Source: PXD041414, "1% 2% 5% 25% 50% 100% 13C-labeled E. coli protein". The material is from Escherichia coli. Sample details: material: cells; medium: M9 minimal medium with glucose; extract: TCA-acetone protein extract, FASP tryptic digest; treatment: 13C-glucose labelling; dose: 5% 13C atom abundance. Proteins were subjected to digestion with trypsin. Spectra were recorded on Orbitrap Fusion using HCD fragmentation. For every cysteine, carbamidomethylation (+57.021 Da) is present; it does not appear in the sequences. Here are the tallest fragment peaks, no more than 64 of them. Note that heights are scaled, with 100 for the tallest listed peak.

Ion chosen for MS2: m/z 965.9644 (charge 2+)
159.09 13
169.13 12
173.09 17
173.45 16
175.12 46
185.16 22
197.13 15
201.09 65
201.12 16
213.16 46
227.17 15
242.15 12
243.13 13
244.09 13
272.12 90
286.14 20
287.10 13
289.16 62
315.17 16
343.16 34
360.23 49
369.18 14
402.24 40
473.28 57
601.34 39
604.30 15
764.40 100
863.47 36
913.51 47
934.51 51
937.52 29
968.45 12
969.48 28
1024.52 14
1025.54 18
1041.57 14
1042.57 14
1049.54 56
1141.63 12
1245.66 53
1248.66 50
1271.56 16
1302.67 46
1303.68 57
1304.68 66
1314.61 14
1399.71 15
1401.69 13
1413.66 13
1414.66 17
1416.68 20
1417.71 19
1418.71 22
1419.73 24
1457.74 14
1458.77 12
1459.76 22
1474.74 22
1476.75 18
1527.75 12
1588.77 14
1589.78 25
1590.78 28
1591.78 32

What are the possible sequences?
AEAANGN[+0.9840]GPVDAVYQAINR
ID confidence: strong

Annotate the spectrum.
[(764.40, "y6"), (272.12, "b3"), (1304.68, "y12 13C2"), (201.09, "b2"), (289.16, "y2"), (473.28, "y4"), (1303.68, "y12 13C"), (1049.54, "y9"), (1245.66, "y11"), (934.51, "y8"), (1302.67, "y12"), (175.12, "y1"), (402.24, "y3"), (601.34, "y5"), (863.47, "y7"), (343.16, "b4"), (1591.78, "y15 13C3"), (1590.78, "y15 13C2"), (1589.78, "y15 13C"), (1419.73, "y13 13C2"), (1418.71, "y13 13C"), (286.14, "int. VDA"), (1417.71, "y13"), (173.09, "a2"), (315.17, "a4"), (197.13, "int. PV"), (1588.77, "y15"), (369.18, "int. N[+0.9840]GPV"), (287.10, "int. NGN[+0.9840]"), (169.13, "int. PV-CO")]

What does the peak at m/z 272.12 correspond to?
The signal at m/z 272.12 is annotated b3: the first 3 residues (AEA), charge 1+.